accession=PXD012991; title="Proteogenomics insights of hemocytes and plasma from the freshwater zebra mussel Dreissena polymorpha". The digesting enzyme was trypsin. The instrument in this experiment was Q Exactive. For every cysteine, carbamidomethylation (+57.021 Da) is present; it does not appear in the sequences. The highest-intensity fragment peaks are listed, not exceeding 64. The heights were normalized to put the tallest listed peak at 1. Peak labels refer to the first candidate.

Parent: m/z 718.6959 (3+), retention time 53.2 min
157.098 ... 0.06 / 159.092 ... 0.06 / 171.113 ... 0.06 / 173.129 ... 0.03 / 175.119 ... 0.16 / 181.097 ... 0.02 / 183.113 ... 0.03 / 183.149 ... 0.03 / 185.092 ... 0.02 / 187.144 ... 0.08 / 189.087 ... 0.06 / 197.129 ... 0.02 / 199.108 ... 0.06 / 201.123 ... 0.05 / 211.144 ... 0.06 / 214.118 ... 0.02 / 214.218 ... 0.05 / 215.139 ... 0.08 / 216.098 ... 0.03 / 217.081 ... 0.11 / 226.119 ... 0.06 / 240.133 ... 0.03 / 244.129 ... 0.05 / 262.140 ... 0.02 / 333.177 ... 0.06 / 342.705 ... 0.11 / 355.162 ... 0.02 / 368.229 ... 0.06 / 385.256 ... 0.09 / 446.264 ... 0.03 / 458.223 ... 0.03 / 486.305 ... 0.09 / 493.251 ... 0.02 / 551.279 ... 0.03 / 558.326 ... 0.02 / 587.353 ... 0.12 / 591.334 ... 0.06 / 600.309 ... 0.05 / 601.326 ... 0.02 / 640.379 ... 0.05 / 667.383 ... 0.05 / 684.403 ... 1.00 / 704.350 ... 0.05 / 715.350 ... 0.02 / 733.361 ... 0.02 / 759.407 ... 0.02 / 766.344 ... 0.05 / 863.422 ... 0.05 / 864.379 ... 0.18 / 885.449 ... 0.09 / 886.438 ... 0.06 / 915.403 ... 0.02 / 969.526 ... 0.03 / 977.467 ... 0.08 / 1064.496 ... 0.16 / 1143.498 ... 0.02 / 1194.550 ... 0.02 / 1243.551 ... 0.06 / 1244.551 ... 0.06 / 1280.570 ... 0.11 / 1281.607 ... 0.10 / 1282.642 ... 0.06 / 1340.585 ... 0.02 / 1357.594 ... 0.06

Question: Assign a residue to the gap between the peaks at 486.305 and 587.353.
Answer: The gap amounts to 101.048; the matching residue is threonine (T) at residue mass 101.048.

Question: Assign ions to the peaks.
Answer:
175.119,y1 +R
385.256,y3 +PL
486.305,y4 +T
587.353,y5 +T
684.403,y6 +P
342.705,y6(2+)
215.139,b2 +IT
458.223,b4 +NE
1243.551,b10
1357.594,b11 +N
368.229,y3-NH3
667.383,y6-NH3
197.129,b2-H2O
187.144,a2
171.113,int PT-CO
181.097,int PT-H2O
183.149,int IP-CO
189.087,int TD-CO
199.108,int PT
211.144,int IP
216.098,int TN
217.081,int TD
1244.551,b10 isotope

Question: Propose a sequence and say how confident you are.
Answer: ITNEKYDYTDNIPTTPLR
Conf.: firm

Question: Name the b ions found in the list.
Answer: b2, b4, b10 and b11.